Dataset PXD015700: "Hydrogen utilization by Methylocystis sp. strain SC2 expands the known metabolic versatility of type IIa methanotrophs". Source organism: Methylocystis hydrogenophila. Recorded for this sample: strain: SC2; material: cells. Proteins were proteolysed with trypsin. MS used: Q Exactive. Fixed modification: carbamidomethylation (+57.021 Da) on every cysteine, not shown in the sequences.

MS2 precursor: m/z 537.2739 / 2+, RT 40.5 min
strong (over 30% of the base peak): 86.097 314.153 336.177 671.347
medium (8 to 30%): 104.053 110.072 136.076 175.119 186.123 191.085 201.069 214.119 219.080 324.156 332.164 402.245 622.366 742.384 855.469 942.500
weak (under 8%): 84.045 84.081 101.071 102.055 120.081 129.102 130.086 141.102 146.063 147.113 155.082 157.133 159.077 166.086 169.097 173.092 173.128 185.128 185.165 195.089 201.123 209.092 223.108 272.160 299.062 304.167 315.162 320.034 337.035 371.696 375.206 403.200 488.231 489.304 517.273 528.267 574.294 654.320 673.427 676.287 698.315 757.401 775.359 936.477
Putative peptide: MSLAPGDQVR
Probability: 99%
Modifications: none
Chemical formula: C44H76N14O15S
Explained intensity: 72%
Bonds covered: 8 of 9
Observed mass: 1072.533 Da
Stretches of unproven order: Q8-V9
Ion assignments: 84.045 = immonium Q-NH3, 86.097 = immonium L/I, 101.071 = immonium Q, 104.053 = immonium M, 141.102 = internal-AP-CO, 155.082 = internal-PG, 157.133 = internal-LA-CO, 169.097 = internal-AP, 173.128 = internal-SL-CO, 175.119 = y1+, 185.128 = internal-LA, 191.085 = a2+, 201.069 = b2-H2O+, 201.123 = internal-SL, 219.080 = b2+, 272.160 = internal-SLA, 304.167 = a3+, 314.153 = b3-H2O+, 332.164 = b3+, 336.177 = y6++, 371.696 = y7++, 375.206 = a4+, 402.245 = y3+, 403.200 = b4+, 517.273 = y4+, 528.267 = p-H2O++, 574.294 = y5+, 654.320 = y6-NH3+, 671.347 = y6+, 742.384 = y7+, 855.469 = y8+, 942.500 = y9+